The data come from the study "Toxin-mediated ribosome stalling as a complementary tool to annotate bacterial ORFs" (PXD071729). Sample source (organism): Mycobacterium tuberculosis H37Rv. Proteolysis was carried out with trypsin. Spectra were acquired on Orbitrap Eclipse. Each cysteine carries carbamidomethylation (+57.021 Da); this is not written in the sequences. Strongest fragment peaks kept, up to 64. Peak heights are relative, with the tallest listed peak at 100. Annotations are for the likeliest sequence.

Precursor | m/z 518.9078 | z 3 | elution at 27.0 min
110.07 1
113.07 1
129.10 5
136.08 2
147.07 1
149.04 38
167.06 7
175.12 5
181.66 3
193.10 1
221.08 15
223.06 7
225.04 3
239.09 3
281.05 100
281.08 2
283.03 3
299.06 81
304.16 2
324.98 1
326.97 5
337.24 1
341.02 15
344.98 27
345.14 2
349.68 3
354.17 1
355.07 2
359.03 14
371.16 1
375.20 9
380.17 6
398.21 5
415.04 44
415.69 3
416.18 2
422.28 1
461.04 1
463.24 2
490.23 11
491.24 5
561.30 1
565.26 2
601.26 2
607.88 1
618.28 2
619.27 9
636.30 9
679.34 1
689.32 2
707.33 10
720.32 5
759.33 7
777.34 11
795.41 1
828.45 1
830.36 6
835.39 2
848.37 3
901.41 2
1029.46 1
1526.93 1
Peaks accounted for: Y immonium 136.08 | y1 175.12 | y2 304.16 | int. SEGA 345.14 | b7^2 354.17 | y3 375.20 | y7-18^2 380.17 | y8-18^2 415.69 | y8-17^2 416.18 | y4 490.23 | b5 565.26 | y5-18 601.26 | y5 619.27 | b6 636.30 | a7 679.34 | b7-18 689.32 | b7 707.33 | y6 720.32 | y7-18 759.33 | y7 777.34 | y8-18 830.36 | b9 835.39 | y8 848.37 | y9-18 901.41 | y11-18 1029.46
Plausible peptides:
#1 KYSEGAAAGTEDAER | 0.99
Formula: C63H99N19O27; Precursor error: +3.7 ppm; Intensity explained: 22%; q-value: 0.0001; Source protein: ESX-1 secretion-associated protein EspA (espA, P9WJE1); Location: 359-373; Protein's organism: Mycobacterium tuberculosis; Neutral mass: 1553.702 Da; Order taken from the database: K1-G5